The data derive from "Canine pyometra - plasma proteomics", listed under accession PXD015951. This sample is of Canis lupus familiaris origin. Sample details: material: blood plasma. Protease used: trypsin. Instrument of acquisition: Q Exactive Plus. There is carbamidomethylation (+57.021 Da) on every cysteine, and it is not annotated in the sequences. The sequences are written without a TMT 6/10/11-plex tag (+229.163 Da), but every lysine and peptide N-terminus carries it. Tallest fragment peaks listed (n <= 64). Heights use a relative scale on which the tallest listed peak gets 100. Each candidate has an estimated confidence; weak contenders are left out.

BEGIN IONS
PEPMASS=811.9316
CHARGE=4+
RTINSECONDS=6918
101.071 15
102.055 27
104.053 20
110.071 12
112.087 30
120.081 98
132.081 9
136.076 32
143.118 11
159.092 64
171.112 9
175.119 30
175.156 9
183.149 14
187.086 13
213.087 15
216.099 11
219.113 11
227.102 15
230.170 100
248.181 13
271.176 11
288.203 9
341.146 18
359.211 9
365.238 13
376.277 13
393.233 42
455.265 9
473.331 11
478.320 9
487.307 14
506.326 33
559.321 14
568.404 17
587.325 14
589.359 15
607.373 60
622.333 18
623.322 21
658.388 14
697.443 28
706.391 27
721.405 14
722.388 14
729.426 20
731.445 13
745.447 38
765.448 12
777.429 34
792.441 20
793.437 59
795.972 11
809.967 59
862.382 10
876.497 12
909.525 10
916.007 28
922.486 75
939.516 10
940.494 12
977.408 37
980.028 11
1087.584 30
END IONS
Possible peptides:
1. YLTWEPLKEPDQTNMFAVTSM(+15.99)LR | very likely, 85%
2. YLTWEPLKEPDQTNM(+15.99)FAVTSMLR | long shot, 5%
Same sequence; the site is what is uncertain.
Mods: oxidation on M21; Chemical formula: C141[13C]8H232N32[15N]2O42S2; Precursor mass error: +8.0 ppm; Explained intensity: 79%; Bonds covered: 15 of 22; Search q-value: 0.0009
Fragment matches (first sequence): 175.119 [y1] | 288.203 [y2] | 623.322 [y5] | 722.388 [y6] | 940.494 [y8] | 393.233 [b1] | 506.326 [b2] | 607.373 [b3] | 793.437 [b4] | 922.486 [b5] | 745.447 [b8(2+)] | 809.967 [b9(2+)] | 916.007 [b11(2+)] | 980.028 [b12(2+)] | 1087.584 [b14(2+)] | 271.176 [y2-NH3] | 559.321 [y5-CH4SO] | 658.388 [y6-CH4SO] | 729.426 [y7-CH4SO] | 876.497 [y8-CH4SO] | 589.359 [b3-H2O] | 365.238 [a1] | 478.320 [a2] | 765.448 [a4] | 143.118 [internal AV-CO] | 171.112 [internal AV] | 213.087 [internal PD] | 216.099 [internal TN] | 219.113 [internal FA] | 227.102 [internal EP] | 341.146 [internal PDQ] | 487.307 [internal KE] | 568.404 [internal PLK] | 697.443 [internal EPLK] | 909.525 [internal PLKEPD] | 101.071 [imm(Q)] | 102.055 [imm(E)] | 104.053 [imm(M)] | 112.087 [imm(R-NH3)] | 120.081 [imm(F)] | 136.076 [imm(Y)] | 159.092 [imm(W)] | 230.170 [whole tag]